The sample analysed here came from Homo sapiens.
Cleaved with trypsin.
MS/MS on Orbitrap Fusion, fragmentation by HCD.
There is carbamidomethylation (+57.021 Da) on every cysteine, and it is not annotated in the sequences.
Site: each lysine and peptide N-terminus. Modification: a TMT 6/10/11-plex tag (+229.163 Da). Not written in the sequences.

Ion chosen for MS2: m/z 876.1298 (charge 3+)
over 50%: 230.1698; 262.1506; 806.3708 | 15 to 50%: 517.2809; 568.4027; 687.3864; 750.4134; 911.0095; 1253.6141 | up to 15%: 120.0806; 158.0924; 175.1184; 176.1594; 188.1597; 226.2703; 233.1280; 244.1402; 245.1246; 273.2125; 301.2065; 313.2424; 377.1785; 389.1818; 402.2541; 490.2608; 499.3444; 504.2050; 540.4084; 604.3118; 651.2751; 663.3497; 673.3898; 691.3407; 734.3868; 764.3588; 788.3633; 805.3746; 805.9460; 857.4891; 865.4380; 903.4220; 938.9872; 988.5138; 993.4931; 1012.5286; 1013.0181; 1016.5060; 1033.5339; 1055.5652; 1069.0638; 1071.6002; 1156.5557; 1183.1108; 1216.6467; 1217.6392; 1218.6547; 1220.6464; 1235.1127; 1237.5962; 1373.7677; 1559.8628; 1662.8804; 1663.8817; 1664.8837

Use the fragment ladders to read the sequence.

The neutral mass calculated from the precursor m/z 876.1298 and charge 3+ is 2625.368 Da.

y-ion ladder, read starting at the C-terminus, from H2O plus a proton (19.018):
y1 175.1184: +156.1006 = R
y2 262.1506: +87.0322 = S
y3 377.1785: +115.0279 = D
y4 490.2608: +113.0823 = L/I
y6 750.4134: +260.1526 = a gap, perhaps F + L/I
y7 865.4380: +115.0246 = D
y8 993.4931: +128.0551 = Q
y9 1156.5557: +163.0626 = Y
y10 1253.6141: +97.0584 = P
Last y ion to MH+: 1372.76 = residues left unassigned

From the N-terminus, the b series, with one proton (1.007) as its origin:
b1 301.2065: +300.1992 = A with the terminal +229.16
b2 402.2541: +101.0476 = T
b3 517.2809: +115.0268 = D
b4 604.3118: +87.0309 = S
b5 691.3407: +87.0289 = S
b6 806.3708: +115.0301 = D
b7 903.4220: +97.0512 = P
b8 1016.5060: +113.0840 = L/I
b9 1373.7677: +357.2617 = K(+229.16)

What the steps support is ATDSSDPLKPYQD(260.1526 Da)LDSR; they leave the rest open. L = Leu or Ile.

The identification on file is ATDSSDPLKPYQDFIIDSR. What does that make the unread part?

- FI: calculated 260.152, observed 260.1526
Its calculated mass is 2625.369 Da, and the precursor gives 2625.368.

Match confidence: 99%
What each peak is:
imm. F	120.08
y1-NH3	158.09
y1	175.12
intact tag	230.17
y2-H2O	244.14
y2-NH3	245.12
y2	262.15
a1	273.21
b1	301.21
y3	377.18
int. PYQ	389.18
b2	402.25
y4	490.26
int. PYQD	504.21
b3	517.28
int. PLK	568.40
b4	604.31
int. PYQDF	651.28
a5	663.35
b9++	687.39
b5	691.34
y6	750.41
int. PYQDFI	764.36
b6-H2O	788.36
y11++	805.95
b6	806.37
y7	865.44
b7	903.42
y13++	911.01
b13++	938.99
a8	988.51
y8	993.49
b14++	1012.53
b8	1016.51
b15++	1069.06
y9	1156.56
b17++	1183.11
b18-H2O++	1217.64
y10	1253.61
b9	1373.77